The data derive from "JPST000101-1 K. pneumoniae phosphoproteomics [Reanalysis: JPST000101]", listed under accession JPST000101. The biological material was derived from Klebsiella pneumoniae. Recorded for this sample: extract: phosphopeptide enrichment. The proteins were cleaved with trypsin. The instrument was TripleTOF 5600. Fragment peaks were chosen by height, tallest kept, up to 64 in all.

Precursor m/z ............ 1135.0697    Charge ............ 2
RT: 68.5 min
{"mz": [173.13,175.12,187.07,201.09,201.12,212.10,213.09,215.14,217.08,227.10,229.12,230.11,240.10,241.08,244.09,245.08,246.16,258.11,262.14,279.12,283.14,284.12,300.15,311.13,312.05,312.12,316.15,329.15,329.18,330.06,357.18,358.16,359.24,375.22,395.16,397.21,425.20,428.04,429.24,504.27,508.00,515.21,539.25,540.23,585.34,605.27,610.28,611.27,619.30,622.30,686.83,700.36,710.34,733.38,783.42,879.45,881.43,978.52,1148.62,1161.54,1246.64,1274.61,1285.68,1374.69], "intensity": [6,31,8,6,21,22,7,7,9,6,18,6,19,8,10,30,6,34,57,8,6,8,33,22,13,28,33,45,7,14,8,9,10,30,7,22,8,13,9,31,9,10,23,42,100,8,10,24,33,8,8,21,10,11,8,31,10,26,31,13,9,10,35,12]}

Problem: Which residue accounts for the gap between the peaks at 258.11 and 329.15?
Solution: gap=71.04; residue=alanine (A); residue mass=71.04

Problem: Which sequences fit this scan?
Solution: QEAIDAVEQHGIVFIDEIDK (prob. 99%)

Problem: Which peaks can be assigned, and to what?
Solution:
y2	262.14
b3	329.15
b5-NH3	540.23
y11	1285.68
b2	258.11
y5	619.30
internal AID	300.15
y7	879.45
y10	1148.62
y4	504.27
internal DE	245.08
y3	375.22
b3-NH3	312.12
y8	978.52
b6-NH3	611.27
b5-H2O	539.25
b3-H2O	311.13
internal ID-CO	201.12
b2-H2O	240.10
internal ID	229.12
b7-NH3	710.34
b12-NH3	1274.61
b6-H2O	610.28
internal IDE	358.16
internal DE-CO	217.08
internal VEQ	357.18
b4-NH3	425.20
internal DA	187.07
b2-NH3	241.08
internal EA	201.09
a2	230.11

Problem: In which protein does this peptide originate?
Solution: ATP-dependent protease ATPase subunit HslU (hslU, A6TGC1), residues 241 to 260.

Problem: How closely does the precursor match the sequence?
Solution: The deviation from the calculated m/z of 1135.0710 is -1.1 ppm.

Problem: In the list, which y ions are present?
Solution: y2, y3, y4, y5, y7, y8, y10 and y11.